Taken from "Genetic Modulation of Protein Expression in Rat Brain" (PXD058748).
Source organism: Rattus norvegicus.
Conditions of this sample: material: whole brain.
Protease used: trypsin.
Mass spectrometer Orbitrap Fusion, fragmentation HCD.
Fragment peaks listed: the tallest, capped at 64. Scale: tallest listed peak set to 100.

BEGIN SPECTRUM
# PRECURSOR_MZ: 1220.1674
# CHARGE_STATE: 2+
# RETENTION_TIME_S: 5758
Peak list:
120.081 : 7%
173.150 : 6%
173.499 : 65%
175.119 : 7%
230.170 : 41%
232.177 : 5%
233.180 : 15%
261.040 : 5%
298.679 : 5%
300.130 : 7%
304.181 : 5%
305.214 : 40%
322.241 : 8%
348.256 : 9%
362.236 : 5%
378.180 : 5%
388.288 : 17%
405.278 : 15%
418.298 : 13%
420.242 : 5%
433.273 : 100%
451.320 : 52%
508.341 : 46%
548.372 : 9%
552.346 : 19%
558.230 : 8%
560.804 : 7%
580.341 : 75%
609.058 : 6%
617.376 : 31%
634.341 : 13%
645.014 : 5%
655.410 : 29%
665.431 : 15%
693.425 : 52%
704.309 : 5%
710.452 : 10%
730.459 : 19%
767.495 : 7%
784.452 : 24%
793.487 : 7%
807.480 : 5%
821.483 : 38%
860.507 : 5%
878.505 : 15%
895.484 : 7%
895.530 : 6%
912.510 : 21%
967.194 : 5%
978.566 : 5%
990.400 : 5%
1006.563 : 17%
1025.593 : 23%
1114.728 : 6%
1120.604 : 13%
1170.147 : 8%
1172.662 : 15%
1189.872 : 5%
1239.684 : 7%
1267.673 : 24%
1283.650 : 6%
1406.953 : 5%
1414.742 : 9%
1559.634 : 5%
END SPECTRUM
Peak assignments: y1 = 451.320, y2 = 508.341, y3 = 655.410, y4 = 784.452, y5 = 912.510, y6 = 1025.593, y7 = 1172.662, b1 = 433.273, b2 = 580.341, b3 = 693.425, b4 = 821.483, b5 = 878.505, b6 = 1006.563, b7 = 1120.604, b8 = 1267.673, b9 = 1414.742, y5-17 = 895.484, a1 = 405.278, a2 = 552.346, a3 = 665.431, a4 = 793.487, a6 = 978.566, a8 = 1239.684, internal GQN = 300.130, imm. F = 120.081, intact tag = 305.214
First choice: (+304.21)-QFLQGQNFFLQEFGK(+304.21) - high, 99%
PTMs: a TMTpro tag on the N-terminus and a TMTpro tag on K15 | Precursor mass error: -1.7 ppm | Cleavages seen: 14 of 14 | Source protein: Alpha-mannosidase 2C1 (Man2c1, P21139) | Position in protein: 348-362 | Precursor neutral mass: 2438.320 Da | Order not fixed by the main ion series: none